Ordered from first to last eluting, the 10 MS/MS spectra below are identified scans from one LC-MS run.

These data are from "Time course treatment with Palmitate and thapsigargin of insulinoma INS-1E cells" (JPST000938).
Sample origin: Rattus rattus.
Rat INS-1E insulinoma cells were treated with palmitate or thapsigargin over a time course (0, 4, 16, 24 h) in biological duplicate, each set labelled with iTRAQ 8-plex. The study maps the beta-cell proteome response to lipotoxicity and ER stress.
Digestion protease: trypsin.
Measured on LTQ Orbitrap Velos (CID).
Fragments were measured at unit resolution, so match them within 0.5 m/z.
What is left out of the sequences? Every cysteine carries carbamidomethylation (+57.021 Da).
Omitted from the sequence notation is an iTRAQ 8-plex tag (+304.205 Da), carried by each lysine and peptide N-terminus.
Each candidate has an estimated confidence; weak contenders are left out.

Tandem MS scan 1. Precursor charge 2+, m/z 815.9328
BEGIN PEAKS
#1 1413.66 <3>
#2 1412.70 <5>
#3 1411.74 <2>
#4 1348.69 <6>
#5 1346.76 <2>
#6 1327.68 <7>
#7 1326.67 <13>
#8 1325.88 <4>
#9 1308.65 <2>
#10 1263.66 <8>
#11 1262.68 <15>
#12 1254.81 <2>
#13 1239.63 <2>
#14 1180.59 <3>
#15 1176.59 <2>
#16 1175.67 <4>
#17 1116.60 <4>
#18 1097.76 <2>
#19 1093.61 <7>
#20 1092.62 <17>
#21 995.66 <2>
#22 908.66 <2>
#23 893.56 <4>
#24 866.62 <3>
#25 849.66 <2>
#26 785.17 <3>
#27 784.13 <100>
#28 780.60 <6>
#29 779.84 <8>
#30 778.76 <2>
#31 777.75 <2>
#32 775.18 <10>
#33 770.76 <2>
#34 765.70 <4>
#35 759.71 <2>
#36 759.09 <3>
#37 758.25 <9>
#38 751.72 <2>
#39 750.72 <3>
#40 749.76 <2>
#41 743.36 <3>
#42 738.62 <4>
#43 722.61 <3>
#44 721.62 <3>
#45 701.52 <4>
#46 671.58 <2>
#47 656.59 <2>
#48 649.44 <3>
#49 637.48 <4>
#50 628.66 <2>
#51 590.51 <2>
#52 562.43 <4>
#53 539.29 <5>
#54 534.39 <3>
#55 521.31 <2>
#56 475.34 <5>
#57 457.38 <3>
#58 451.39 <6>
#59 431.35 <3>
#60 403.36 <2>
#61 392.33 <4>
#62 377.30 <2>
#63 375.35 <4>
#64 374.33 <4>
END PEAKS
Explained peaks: 392.33 [b1], 451.39 [y1], 521.31 [b2-H2O], 539.29 [b2], 562.43 [y2-H2O], 637.48 [y3], 738.62 [y4], 866.62 [y5], 893.56 [b5], 995.66 [y6], 1092.62 [y7], 1093.61 [y7 iso1], 1180.59 [b8], 1239.63 [y8]
Peptide call: SM[+15.9949]PEQTGEK (strong, 90%)
Precursor error: +1.0 ppm; Neutral mass: 1629.851 Da; Order taken from the database: G7-E8

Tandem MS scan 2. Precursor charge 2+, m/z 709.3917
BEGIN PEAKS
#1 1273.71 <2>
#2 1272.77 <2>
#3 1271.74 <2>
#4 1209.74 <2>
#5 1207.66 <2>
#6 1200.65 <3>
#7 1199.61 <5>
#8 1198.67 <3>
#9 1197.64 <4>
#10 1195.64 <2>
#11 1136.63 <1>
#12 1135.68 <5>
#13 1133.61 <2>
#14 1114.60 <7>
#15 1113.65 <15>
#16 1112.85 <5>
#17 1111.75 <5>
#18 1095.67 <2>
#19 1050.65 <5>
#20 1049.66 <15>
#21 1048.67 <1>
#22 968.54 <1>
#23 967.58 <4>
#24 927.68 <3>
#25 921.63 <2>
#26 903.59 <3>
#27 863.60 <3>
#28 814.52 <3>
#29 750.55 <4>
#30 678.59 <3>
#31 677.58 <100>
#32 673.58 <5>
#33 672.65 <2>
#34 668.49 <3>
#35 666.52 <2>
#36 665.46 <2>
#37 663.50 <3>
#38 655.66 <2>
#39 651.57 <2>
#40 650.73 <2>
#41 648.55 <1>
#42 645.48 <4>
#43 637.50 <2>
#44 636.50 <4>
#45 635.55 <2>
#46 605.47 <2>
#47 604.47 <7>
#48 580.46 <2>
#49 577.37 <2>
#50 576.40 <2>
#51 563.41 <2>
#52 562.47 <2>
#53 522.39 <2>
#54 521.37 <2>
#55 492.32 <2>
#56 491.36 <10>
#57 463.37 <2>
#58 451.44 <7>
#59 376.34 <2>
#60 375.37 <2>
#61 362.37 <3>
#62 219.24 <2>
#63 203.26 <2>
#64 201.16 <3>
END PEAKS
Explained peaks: 362.37 [b1], 451.44 [y1], 491.36 [b2], 492.32 [b2 iso1], 562.47 [y2-H2O], 576.40 [a3], 580.46 [y2], 604.47 [b3], 605.47 [b3 iso1], 663.50 [a4], 673.58 [b4-H2O], 814.52 [y4], 927.68 [y5], 967.58 [b6], 968.54 [b6 iso1]
Peptide call: GEISM[+15.9949]EK (strong, 90%)
Precursor error: -3.9 ppm; Neutral mass: 1416.769 Da; Order taken from the database: S4-M5

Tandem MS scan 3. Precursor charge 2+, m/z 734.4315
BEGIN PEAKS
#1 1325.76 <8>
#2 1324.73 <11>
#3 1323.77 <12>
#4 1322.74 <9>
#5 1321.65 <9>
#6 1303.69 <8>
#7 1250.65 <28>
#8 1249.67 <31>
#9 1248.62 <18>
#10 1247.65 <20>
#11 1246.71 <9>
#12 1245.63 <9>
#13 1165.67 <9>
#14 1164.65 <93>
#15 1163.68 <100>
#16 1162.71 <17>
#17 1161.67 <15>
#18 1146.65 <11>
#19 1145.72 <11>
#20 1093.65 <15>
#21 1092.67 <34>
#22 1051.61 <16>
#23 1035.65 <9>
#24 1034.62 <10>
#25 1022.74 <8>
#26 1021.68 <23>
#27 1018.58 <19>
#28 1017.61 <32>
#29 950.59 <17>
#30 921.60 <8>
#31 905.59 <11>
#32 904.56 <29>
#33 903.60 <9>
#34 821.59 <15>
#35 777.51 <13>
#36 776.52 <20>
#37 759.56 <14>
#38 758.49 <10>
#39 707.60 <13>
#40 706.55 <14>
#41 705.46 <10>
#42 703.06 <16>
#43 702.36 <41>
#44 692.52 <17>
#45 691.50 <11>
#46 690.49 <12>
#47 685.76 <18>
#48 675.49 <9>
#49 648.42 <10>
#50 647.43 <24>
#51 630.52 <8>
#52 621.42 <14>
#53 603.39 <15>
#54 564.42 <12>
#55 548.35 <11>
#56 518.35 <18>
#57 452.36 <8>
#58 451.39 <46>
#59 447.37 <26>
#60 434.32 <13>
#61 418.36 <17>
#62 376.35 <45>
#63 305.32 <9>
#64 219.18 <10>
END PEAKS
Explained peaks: 376.35 [b1], 434.32 [y1-NH3], 447.37 [b2], 451.39 [y1], 452.36 [y1 iso1], 518.35 [b3], 564.42 [y2], 647.43 [b4], 648.42 [b4 iso1], 675.49 [y3-NH3], 692.52 [y3], 758.49 [b5-H2O], 776.52 [b5], 821.59 [y4], 904.56 [b6], 905.59 [b6 iso1], 950.59 [y5], 1017.61 [b7], 1018.58 [b7 iso1], 1021.68 [y6], 1022.74 [y6 iso1], 1092.67 [y7], 1093.65 [y7 iso1]
Peptide call: AAAEEQIK (very strong, 99%)
Precursor error: -4.7 ppm; Source protein: Importin 9 (Ipo9, D4A857); Neutral mass: 1466.848 Da; Order taken from the database: none

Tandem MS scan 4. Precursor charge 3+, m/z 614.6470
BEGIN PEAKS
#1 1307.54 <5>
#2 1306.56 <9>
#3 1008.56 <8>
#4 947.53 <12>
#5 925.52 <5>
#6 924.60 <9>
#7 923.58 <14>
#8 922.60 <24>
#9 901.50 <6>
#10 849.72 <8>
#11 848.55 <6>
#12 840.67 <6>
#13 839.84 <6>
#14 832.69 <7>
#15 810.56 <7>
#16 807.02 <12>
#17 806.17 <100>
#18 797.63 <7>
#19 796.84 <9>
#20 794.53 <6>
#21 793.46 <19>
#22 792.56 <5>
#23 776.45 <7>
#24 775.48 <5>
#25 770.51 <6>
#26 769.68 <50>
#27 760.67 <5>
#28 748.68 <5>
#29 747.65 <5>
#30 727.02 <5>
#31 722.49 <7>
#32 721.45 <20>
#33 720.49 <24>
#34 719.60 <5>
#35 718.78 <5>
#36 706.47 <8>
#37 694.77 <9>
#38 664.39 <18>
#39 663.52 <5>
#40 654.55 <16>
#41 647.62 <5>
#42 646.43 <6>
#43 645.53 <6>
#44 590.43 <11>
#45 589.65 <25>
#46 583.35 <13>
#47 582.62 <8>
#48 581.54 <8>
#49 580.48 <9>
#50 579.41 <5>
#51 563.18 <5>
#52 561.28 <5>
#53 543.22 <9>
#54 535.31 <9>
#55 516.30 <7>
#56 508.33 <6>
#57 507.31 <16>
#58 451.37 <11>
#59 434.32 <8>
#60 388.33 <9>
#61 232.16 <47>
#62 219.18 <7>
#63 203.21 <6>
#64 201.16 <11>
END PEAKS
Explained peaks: 232.16 [y2], 507.31 [a2], 535.31 [b2], 543.22 [y5-NH3], 561.28 [y10 2+], 589.65 [y11 2+], 654.55 [y12 2+], 664.39 [b3], 718.78 [y13 2+], 796.84 [b12-H2O 2+], 806.17 [b12 2+], 810.56 [y7], 901.50 [b6-H2O]
Peptide call: TEEGPTLSYGRDGR (very strong, 99%)
Precursor error: -1.6 ppm; Neutral mass: 1840.919 Da; Order taken from the database: P5-L7, S8-D12, G13-R14

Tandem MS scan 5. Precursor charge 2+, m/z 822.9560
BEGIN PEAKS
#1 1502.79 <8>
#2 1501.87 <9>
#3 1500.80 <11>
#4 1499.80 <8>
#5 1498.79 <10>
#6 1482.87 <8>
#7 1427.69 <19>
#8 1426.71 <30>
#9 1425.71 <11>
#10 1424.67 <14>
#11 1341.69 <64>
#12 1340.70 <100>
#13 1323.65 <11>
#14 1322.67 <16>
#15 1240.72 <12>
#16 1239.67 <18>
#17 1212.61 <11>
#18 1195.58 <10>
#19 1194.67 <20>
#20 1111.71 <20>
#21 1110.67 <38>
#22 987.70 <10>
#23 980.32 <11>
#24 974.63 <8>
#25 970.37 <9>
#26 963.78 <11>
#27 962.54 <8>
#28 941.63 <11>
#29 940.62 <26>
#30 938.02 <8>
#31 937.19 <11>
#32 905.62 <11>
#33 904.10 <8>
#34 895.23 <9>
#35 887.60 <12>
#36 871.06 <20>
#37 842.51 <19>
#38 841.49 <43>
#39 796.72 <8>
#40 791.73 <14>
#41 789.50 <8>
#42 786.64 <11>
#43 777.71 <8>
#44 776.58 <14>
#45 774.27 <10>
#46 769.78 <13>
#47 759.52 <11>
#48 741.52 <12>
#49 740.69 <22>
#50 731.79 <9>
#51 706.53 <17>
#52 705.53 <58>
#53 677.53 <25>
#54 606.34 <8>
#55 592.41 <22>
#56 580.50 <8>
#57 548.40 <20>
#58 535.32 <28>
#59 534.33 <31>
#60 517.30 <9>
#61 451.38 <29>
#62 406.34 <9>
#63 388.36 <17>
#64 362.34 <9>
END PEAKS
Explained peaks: 406.34 [b1], 451.38 [y1], 517.30 [b2-H2O], 535.32 [b2], 580.50 [y2], 592.41 [b3], 705.53 [b4], 706.53 [b4 iso1], 776.58 [a5], 841.49 [y4], 842.51 [y4 iso1], 887.60 [b6-H2O], 905.62 [b6], 940.62 [y5], 941.63 [y5 iso1], 1110.67 [y7], 1111.71 [y7 iso1], 1194.67 [b8], 1195.58 [b8 iso1], 1239.67 [y8], 1240.72 [y8 iso1]
Peptide call: TEGLVTCEK (very strong, 99%)
Precursor error: -2.4 ppm; Source protein: E74-like factor 2 (Elf2, A6JV53); Neutral mass: 1643.897 Da; Order taken from the database: none

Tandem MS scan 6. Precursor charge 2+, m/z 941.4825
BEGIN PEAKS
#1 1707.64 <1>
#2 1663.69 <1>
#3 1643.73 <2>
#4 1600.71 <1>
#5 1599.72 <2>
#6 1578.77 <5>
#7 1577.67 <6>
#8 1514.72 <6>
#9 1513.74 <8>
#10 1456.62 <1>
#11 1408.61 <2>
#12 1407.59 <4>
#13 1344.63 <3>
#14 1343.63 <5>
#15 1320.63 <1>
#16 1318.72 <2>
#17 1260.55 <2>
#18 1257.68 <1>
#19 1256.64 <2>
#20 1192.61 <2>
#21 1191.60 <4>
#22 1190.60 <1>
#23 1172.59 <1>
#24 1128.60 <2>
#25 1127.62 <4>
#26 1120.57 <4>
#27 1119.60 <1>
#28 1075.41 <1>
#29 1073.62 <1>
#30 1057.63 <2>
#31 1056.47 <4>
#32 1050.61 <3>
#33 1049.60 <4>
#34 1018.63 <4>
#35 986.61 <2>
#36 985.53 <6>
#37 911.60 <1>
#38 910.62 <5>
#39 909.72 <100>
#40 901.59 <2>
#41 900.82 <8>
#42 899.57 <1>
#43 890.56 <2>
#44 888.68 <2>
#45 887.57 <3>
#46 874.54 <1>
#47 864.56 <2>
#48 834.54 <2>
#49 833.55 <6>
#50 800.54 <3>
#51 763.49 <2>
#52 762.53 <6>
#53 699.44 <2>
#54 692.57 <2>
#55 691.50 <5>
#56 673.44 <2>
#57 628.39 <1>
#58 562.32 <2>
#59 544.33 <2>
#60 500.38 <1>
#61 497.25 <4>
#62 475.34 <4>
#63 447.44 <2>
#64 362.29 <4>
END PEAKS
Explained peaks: 362.29 [b1], 447.44 [a2], 475.34 [b2], 562.32 [b3], 691.50 [b4], 692.57 [b4 iso1], 762.53 [b5], 833.55 [b6], 834.54 [b6 iso1], 864.56 [y7], 890.56 [b7], 1018.63 [b8], 1049.60 [y9], 1050.61 [y9 iso1], 1119.60 [b9], 1120.57 [y10], 1191.60 [y11], 1192.61 [y11 iso1], 1318.72 [b11], 1407.59 [y13], 1408.61 [y13 iso1]
Peptide call: GLSEAAGQTAQM[+15.9949]LER (very strong, 99%)
Precursor error: -3.4 ppm; Source protein: Kinesin family member 4A (Kif4a, E9PSJ3); Neutral mass: 1880.950 Da; Order taken from the database: A10-Q11, M12-R15

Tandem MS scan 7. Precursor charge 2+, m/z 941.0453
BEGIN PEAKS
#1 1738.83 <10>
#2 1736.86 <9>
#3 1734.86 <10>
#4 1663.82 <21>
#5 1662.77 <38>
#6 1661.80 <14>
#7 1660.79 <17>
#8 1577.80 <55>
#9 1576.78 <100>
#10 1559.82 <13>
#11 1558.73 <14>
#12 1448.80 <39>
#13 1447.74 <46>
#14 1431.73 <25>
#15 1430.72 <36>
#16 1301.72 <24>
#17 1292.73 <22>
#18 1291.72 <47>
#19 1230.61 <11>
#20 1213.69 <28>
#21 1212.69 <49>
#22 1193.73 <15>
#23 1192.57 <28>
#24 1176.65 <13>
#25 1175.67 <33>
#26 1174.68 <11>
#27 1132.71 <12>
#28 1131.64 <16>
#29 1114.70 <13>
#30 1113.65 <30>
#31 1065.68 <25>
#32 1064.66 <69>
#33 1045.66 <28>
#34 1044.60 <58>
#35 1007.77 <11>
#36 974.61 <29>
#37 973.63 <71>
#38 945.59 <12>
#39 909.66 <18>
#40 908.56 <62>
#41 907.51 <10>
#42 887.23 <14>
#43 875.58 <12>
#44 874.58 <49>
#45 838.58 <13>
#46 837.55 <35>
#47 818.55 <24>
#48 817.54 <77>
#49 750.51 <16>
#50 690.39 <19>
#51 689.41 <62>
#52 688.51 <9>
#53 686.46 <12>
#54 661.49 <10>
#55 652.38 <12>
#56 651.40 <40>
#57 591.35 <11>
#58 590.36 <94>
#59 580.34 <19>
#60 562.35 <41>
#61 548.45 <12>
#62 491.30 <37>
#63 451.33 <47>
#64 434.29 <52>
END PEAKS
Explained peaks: 434.29 [b1], 451.33 [y1], 491.30 [b2], 562.35 [a3], 580.34 [y2], 590.36 [b3], 591.35 [b3 iso1], 651.40 [y3], 652.38 [y3 iso1], 661.49 [a4], 689.41 [b4], 690.39 [b4 iso1], 750.51 [y4], 817.54 [b5], 818.55 [b5 iso1], 837.55 [y5], 838.58 [y5 iso1], 874.58 [b6], 875.58 [b6 iso1], 908.56 [y6], 909.66 [y6 iso1], 945.59 [a7], 973.63 [b7], 974.61 [b7 iso1], 1044.60 [b8], 1045.66 [b8 iso1], 1064.66 [y8], 1065.68 [y8 iso1], 1113.65 [b9-H2O], 1114.70 [b9-H2O iso1], 1131.64 [b9], 1132.71 [b9 iso1], 1174.68 [y9-H2O], 1192.57 [y9], 1193.73 [y9 iso1], 1212.69 [b10-H2O], 1230.61 [b10], 1291.72 [y10], 1292.73 [y10 iso1], 1301.72 [b11], 1430.72 [b12], 1431.73 [b12 iso1], 1447.74 [y12], 1448.80 [y12 iso1]
Peptide call: EGVVQGVASVAEK (very strong, 99%)
Precursor error: -3.6 ppm; Source protein: Beta-synuclein (Sncb, Q63754); Neutral mass: 1880.076 Da; Order taken from the database: none

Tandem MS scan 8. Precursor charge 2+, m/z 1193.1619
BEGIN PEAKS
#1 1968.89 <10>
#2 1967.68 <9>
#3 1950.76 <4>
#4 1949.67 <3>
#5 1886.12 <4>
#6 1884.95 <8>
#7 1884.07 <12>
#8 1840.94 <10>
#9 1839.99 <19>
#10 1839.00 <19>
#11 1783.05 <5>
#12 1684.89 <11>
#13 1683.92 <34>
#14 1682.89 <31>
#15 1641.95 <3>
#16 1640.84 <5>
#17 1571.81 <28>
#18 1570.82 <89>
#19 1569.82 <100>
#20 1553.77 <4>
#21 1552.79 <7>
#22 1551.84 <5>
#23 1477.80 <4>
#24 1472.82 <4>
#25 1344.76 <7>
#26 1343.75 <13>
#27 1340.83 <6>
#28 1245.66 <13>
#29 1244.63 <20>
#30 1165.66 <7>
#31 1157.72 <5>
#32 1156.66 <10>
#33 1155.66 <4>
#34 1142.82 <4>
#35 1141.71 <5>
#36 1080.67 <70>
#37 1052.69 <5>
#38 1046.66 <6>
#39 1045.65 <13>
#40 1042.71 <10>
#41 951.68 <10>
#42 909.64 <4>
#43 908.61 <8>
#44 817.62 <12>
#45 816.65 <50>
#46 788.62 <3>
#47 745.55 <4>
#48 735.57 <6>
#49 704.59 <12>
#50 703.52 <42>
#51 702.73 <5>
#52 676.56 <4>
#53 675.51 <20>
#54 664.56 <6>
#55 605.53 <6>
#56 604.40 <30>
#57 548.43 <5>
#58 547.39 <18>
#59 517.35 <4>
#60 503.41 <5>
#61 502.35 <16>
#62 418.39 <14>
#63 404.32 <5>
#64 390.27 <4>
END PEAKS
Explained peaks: 390.27 [a1], 418.39 [b1], 502.35 [y4], 503.41 [y4 iso1], 547.39 [b2], 548.43 [b2 iso1], 604.40 [b3], 605.53 [b3 iso1], 675.51 [a4], 703.52 [b4], 704.59 [b4 iso1], 745.55 [y6], 788.62 [a5], 816.65 [b5], 817.62 [b5 iso1], 908.61 [y7], 909.64 [y7 iso1], 1042.71 [b7], 1045.65 [y8], 1046.66 [y8 iso1], 1141.71 [b8], 1142.82 [b8 iso1], 1155.66 [y9-H2O], 1156.66 [y9-NH3], 1157.72 [y9-NH3 iso1], 1244.63 [y10], 1245.66 [y10 iso1], 1340.83 [b10], 1343.75 [y11], 1344.76 [y11 iso1], 1472.82 [y12], 1477.80 [b11], 1551.84 [y13-H2O], 1552.79 [y13-NH3], 1553.77 [y13-NH3 iso1], 1569.82 [y13], 1570.82 [y13 iso1], 1640.84 [b12], 1641.95 [b12 iso1], 1682.89 [y14], 1683.92 [y14 iso1], 1839.00 [y16], 1839.99 [y16 iso1], 1884.07 [b14], 1884.95 [b14 iso1]
Peptide call: LEGVLPEVAQHYQDTLIR (very strong, 99%)
Precursor error: +3.6 ppm; Source protein: IQ motif containing GTPase activating protein 1 (Iqgap1, A0A8I6AJK7); Neutral mass: 2384.309 Da; Order taken from the database: A9-Q10, Q13-D14, T15-R18

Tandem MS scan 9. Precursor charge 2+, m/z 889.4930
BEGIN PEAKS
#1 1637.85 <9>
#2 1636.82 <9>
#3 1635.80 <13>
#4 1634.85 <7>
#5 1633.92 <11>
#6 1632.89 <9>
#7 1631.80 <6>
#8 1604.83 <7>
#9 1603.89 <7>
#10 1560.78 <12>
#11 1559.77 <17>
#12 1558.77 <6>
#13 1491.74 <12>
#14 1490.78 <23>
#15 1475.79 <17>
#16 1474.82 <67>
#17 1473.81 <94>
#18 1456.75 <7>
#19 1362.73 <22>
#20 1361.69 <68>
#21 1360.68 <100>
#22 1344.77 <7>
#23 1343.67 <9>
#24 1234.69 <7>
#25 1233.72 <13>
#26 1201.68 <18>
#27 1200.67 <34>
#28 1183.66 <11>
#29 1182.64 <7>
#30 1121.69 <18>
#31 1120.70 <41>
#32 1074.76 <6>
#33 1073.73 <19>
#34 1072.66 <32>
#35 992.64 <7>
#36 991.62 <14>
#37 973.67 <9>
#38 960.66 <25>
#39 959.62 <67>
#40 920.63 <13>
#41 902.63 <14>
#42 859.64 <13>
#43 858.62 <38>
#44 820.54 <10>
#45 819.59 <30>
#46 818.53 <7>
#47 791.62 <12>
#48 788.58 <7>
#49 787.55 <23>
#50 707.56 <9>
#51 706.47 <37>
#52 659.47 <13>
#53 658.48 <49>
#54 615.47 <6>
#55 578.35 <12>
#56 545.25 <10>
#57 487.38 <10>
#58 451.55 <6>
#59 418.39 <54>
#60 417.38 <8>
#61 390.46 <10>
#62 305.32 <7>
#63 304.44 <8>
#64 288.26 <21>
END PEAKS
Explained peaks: 288.26 [y2], 390.46 [a1], 417.38 [y3], 418.39 [b1], 545.25 [y4], 578.35 [b2], 658.48 [y5], 659.47 [y5 iso1], 706.47 [b3], 707.56 [b3 iso1], 787.55 [y6], 788.58 [y6 iso1], 791.62 [a4], 819.59 [b4], 820.54 [b4 iso1], 858.62 [y7], 859.64 [y7 iso1], 902.63 [b5-H2O], 920.63 [b5], 959.62 [y8], 960.66 [y8 iso1], 973.67 [b6-H2O], 991.62 [b6], 992.64 [b6 iso1], 1072.66 [y9], 1073.73 [y9 iso1], 1120.70 [b7], 1121.69 [b7 iso1], 1182.64 [y10-H2O], 1183.66 [y10-NH3], 1200.67 [y10], 1201.68 [y10 iso1], 1233.72 [b8], 1234.69 [b8 iso1], 1343.67 [y11-NH3 or b9-H2O], 1360.68 [y11], 1361.69 [y11 iso1], 1473.81 [b10-NH3], 1474.82 [b10-NH3 iso1], 1490.78 [b10], 1491.74 [b10 iso1], 1603.89 [b11], 1604.83 [b11 iso1]
Peptide call: LCQLTAELQELR (very strong, 99%)
Precursor error: +0.2 ppm; Source protein: Kinetochore protein Spc24 (Spc24, D4A1C5); Neutral mass: 1776.971 Da; Order taken from the database: none

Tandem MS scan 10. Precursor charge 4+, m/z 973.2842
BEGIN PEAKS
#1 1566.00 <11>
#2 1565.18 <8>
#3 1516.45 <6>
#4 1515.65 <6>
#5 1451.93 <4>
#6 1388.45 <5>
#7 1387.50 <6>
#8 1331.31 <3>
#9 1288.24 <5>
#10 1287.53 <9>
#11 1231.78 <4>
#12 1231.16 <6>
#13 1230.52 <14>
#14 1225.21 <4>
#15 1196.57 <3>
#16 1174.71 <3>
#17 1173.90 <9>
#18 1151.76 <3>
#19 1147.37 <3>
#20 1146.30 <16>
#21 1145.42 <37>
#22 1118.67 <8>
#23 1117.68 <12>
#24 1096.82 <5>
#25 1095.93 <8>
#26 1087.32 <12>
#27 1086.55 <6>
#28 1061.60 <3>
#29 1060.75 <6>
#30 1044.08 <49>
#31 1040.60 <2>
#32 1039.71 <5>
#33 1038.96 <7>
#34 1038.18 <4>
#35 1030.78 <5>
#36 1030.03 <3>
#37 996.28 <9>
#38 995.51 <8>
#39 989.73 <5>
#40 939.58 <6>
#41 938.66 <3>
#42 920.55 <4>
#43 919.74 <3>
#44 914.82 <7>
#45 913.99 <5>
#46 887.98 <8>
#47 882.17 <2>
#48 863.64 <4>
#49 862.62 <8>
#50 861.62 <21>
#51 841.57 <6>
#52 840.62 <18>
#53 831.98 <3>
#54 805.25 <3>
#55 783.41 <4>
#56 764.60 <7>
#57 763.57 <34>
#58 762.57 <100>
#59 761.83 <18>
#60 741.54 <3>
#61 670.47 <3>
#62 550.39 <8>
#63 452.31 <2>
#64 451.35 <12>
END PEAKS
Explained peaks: 451.35 [y1], 452.31 [y1 iso1], 550.39 [y2], 761.83 [b11 2+], 762.57 [y4], 763.57 [y4 iso1], 840.62 [b13 2+], 861.62 [y5], 862.62 [y5 iso1], 913.99 [b14 2+], 989.73 [y6], 995.51 [b15 2+], 1038.96 [b16 2+], 1060.75 [y7], 1061.60 [y7 iso1], 1117.68 [y8], 1118.67 [y8 iso1], 1145.42 [b18 2+], 1173.90 [b19 2+], 1230.52 [b20 2+], 1287.53 [b21 2+], 1387.50 [b23 2+], 1565.18 [b27 2+]
Peptide call: ASLDRPFTSLESAFYSIVGLNSLGAQVPDVK (very strong, 99%)
Precursor error: -0.3 ppm; Source protein: Dolichyl-diphosphooligosaccharide--protein glycosyltransferase subunit 2 (Rpn2, P25235); Neutral mass: 3889.108 Da; Order taken from the database: A1-E11, S12-A13, I17-V18, S22-L23, P28-D29